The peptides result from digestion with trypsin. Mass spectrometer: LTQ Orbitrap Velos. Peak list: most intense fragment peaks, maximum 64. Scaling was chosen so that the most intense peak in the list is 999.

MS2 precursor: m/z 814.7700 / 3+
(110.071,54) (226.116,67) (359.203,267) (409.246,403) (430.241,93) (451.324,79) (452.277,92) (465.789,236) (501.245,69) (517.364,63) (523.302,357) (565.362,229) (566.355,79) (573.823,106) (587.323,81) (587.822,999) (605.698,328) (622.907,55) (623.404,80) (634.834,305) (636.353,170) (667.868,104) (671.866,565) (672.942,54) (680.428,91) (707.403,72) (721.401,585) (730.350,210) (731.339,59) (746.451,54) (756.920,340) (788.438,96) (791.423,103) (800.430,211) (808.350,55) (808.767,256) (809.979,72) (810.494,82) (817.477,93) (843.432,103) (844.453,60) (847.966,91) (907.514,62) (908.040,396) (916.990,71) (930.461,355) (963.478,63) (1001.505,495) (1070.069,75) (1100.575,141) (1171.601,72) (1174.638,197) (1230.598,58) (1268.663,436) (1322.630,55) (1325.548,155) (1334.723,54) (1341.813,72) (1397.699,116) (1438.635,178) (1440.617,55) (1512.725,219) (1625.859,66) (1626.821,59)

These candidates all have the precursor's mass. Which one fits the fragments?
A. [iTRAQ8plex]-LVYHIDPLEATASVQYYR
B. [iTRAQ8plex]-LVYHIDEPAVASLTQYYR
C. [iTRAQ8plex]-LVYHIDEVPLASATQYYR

[iTRAQ8plex]-LVYHIDEPAVASLTQYYR (B).

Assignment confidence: 0.99
Fragment assignments: b7^2+ = 587.822 | b10^2+ = 721.401 | b9^2+ = 671.866 | y8 = 1001.505 | y11 = 1268.663 | b4^2+ = 409.246 | b6^2+ = 523.302 | y7 = 930.461 | b11^2+ = 756.920 | y11^2+ = 634.834 | precursor-18^3+ = 808.767 | b5^2+ = 465.789 | y13 = 1512.725 | b12^2+ = 800.430 | y5 = 730.350 | b7 = 1174.638 | b8^2+ = 636.353 | y9 = 1100.575 | y12 = 1397.699 | y6 = 843.432 | b12-18^2+ = 791.423 | b4 = 817.477 | b13-18^2+ = 847.966 | b3 = 680.428 | y10 = 1171.601 | y3 = 501.245 | b2 = 517.364 | y16^2+ = 963.478 | b14^2+ = 907.514 | Imm-H = 110.071